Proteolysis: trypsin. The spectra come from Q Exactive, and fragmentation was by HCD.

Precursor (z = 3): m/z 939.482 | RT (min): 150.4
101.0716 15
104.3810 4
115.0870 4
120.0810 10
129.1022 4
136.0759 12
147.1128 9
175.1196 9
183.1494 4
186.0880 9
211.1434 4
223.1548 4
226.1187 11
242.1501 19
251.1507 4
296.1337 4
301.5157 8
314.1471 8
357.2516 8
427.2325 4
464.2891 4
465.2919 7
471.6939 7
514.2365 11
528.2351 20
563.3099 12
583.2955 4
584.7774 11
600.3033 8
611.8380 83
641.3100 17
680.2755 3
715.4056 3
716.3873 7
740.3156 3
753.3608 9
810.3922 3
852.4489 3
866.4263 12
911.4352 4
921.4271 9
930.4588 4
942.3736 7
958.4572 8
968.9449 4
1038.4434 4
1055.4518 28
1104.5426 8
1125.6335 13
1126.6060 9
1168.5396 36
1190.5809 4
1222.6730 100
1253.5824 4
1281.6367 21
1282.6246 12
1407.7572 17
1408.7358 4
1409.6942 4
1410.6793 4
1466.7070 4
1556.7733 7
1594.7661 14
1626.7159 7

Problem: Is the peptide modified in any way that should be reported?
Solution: The answer is yes: oxidation on M2.

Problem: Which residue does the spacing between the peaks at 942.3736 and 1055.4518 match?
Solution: The gap amounts to 113.0782; the matching residue is leucine or isoleucine (L/I) at residue mass 113.0841.

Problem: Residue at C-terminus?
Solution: K (lysine).

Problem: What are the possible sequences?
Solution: NM[+15.9949]NNHLSDLILQGQPPQALETEPIK, probability 0.99

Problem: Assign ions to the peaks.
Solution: 1222.6730: y(11); 611.8380: y(11)(2+); 1168.5396: b(10); 1055.4518: b(9); 1281.6367: b(11); 528.2351: b(9)(2+); 242.1501: int. LQ; 641.3100: b(11)(2+); 1407.7572: y(13); 101.0716: imm Q; 1594.7661: b(14); 1125.6335: y(10); 563.3099: y(10)(2+); 584.7774: b(10)(2+); 226.1187: int. QP; 147.1128: y(1); 186.0880: int. QG; 1104.5426: b(10)-CH4SO; 314.1471: int. QGQ; 357.2516: y(3); 942.3736: b(8); 471.6939: b(8)(2+); 716.3873: y(6); 183.1494: int. PI-CO; 223.1548: int. HL-CO; 211.1434: int. PI; 251.1507: int. HL; 1038.4434: b(9)-NH3; 1466.7070: b(13); 1409.6942: b(12); 129.1022: y(1)-H2O; 427.2325: int. LQGQ; 740.3156: b(6)

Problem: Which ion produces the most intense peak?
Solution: You are looking at y(11) at m/z 1222.6730, which corresponds to the last 11 residues (PPQALETEPIK), charge 1+.

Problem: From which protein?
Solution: Ubiquitin carboxyl-terminal hydrolase 16 (USP16, A0A8V0Y5F1, Gallus gallus), residues 762 to 786.